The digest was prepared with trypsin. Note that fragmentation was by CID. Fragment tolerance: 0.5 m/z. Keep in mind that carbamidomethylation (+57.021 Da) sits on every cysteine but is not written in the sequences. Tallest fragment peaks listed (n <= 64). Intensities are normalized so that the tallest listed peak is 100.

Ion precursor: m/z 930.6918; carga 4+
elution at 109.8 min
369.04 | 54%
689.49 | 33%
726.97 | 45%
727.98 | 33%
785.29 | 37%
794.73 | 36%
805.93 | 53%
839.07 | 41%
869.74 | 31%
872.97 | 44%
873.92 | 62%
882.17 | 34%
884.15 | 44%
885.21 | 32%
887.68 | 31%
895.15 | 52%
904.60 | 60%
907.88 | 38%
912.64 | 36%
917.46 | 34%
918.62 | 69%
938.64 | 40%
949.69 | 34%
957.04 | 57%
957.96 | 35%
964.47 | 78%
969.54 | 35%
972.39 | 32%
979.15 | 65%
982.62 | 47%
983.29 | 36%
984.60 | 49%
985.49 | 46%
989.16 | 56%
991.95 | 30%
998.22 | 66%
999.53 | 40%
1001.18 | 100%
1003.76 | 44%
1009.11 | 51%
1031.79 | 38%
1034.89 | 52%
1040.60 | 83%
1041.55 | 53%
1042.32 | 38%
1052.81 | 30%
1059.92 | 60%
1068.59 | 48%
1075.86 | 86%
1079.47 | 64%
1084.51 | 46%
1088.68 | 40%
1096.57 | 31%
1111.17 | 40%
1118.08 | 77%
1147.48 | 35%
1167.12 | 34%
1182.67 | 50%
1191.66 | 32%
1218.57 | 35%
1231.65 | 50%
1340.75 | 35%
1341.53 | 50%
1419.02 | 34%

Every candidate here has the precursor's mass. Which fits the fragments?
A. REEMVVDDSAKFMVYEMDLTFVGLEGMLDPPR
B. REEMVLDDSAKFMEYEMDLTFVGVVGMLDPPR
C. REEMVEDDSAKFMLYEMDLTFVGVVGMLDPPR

Pick B, REEMVLDDSAKFMEYEMDLTFVGVVGMLDPPR. b and y ions that find a matching peak: 12 for A, 23 for B and 20 for C.

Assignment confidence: confident, 99%
Annotation: y3+ +PPR (369.04); y7+ (785.29); y10+ +GVV (1040.60); y16++ (873.92); y17++ +E (938.64); y19++ +EY (1084.51); b17++ (1052.81); b19++ +DL (1167.12); b22++ +TFV (1340.75); b24++ +GV (1419.02); y10+ 13C (1041.55)